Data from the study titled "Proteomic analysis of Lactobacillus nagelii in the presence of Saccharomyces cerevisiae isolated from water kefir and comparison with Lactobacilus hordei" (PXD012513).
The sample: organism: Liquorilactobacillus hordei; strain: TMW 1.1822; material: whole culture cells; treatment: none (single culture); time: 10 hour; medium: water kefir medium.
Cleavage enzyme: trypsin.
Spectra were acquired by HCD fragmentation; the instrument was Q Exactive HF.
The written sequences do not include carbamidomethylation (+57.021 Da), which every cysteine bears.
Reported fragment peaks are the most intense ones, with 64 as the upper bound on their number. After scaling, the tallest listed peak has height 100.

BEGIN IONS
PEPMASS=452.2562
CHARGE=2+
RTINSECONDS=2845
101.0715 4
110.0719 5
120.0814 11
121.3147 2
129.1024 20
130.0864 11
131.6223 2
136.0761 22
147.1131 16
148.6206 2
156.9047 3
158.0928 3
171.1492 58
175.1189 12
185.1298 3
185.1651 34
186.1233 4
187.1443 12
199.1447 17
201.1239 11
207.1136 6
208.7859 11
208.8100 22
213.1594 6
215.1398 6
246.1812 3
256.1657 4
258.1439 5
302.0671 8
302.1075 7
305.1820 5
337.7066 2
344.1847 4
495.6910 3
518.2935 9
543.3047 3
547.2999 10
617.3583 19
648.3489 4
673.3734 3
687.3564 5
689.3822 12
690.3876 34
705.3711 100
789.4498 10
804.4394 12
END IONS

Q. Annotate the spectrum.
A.
705.37,y7
171.15,a2
199.14,b2
175.12,y1
804.44,y8
547.30,y5
687.36,y7-H2O
258.14,internal VGT
256.17,b3
344.18,y7-H2O 2+
648.35,y6
185.13,internal IA
158.09,y1-NH3

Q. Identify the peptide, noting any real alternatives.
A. VVGTGMIAR
Certainty: high
Could also be: -

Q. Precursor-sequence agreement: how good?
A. -3.2 ppm, based on a calculated m/z of 452.2577.